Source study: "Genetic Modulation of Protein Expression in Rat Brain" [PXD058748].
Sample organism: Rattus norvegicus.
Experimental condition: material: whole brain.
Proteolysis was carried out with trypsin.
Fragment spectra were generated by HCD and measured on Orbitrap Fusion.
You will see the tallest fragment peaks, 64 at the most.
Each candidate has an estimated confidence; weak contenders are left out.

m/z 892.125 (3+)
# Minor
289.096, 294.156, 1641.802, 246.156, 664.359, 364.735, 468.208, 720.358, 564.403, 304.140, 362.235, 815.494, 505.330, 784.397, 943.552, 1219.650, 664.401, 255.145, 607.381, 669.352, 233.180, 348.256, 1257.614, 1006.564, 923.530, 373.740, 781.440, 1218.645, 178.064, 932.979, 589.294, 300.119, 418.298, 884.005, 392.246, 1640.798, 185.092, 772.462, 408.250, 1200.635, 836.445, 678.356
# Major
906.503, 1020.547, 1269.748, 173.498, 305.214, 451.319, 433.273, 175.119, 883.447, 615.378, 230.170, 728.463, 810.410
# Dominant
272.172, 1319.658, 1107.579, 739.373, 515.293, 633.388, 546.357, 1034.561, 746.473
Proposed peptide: [+304.2071]-GALSLC[+57.0215]QPSHPDSPLAPGPSEPR
Probability: 0.99
Modified residues: a TMTpro tag on the N-terminus and carbamidomethylation on C6
Molecular formula: C109[13C]7H185N31[15N]2O37S
Calculated monoisotopic mass: 2673.3505 Da
Backbone bonds with an ion: 15 of 22
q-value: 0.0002
Protein: Myosin phosphatase Rho interacting protein (Mprip, A0A0G2JUR5)
Position in protein: 2032-2054
Measured neutral mass: 2673.353 Da
Assigned peaks:
| m/z | ion |
|---|---|
| 175.12 | y1 |
| 185.09 | internal-PS |
| 255.15 | y2-NH3 |
| 272.17 | y2 |
| 289.10 | internal-C[+57.0215]Q |
| 300.12 | internal-PDS |
| 305.21 | intact tag |
| 362.24 | b1 |
| 433.27 | b2 |
| 468.21 | internal-PGPSE |
| 546.36 | b3 |
| 615.38 | b4-H2O |
| 633.39 | b4 |
| 669.35 | b10-H2O++ |
| 678.36 | b10++ |
| 728.46 | b5-H2O |
| 739.37 | y7 |
| 746.47 | b5 |
| 784.40 | b12++ |
| 810.41 | y8 |
| 906.50 | b6 |
| 932.98 | b15++ |
| 1006.56 | a7 |
| 1020.55 | y10 |
| 1034.56 | b7 |
| 1107.58 | y11 |
| 1200.64 | b9-H2O |
| 1218.65 | b9 |
| 1219.65 | b9 iso1 |
| 1319.66 | y13 |
| 1640.80 | y16 |
| 1641.80 | y16 iso1 |